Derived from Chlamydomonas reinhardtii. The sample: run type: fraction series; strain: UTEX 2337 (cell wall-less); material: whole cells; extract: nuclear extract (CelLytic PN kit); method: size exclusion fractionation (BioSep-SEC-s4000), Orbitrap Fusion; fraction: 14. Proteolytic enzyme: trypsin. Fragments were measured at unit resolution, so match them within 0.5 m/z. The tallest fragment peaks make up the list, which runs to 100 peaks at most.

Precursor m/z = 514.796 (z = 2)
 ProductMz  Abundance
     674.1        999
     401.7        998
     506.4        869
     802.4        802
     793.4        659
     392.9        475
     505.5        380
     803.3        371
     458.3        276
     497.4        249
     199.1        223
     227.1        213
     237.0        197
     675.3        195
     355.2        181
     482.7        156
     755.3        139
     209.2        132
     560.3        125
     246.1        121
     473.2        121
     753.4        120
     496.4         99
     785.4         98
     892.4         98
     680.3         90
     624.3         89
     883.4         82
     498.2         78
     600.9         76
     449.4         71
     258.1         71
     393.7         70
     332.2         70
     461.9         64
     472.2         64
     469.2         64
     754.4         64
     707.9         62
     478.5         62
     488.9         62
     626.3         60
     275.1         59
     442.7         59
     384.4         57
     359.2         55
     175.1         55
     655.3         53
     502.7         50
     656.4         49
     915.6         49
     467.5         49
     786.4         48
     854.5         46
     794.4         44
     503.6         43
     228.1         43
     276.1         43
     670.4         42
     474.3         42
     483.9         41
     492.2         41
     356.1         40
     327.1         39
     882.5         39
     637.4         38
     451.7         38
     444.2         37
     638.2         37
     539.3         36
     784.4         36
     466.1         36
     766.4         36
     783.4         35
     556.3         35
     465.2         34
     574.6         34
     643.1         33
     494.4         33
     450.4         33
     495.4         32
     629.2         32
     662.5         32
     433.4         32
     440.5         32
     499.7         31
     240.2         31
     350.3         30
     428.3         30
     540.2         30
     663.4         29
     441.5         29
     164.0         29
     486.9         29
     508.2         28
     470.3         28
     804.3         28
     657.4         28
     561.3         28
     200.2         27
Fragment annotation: y1+ +R 175.1, y2+ +A 246.1, y3+ +L 359.2, y4+ +N 473.2, y4++ 237.0, y5+ +S 560.3, y6+ +N 674.1, y7+ +Q 802.4, y7++ 401.7, y8++ +L 458.3, b2+ +IL 227.1, b3+ +Q 355.2, b4+ +N 469.2, b5+ +S 556.3, b7+ +NL 783.4, b8+ +A 854.5, y7-NH3+ 785.4, b2-H2O+ 209.2, b5-NH3+ 539.3, b7-NH3+ 766.4, a2+ 199.1, precursor-H2O++ 505.5, b3+ 13C 356.1, y4+ 13C 474.3, y5+ 13C 561.3, y7-NH3+ 13C 786.4, y7+ 13C 803.3
Sequence: ILQNSNLAR - 99%
Modified residues: none | Calculated mass: 1027.5774 Da | Observed mass: 1027.577 Da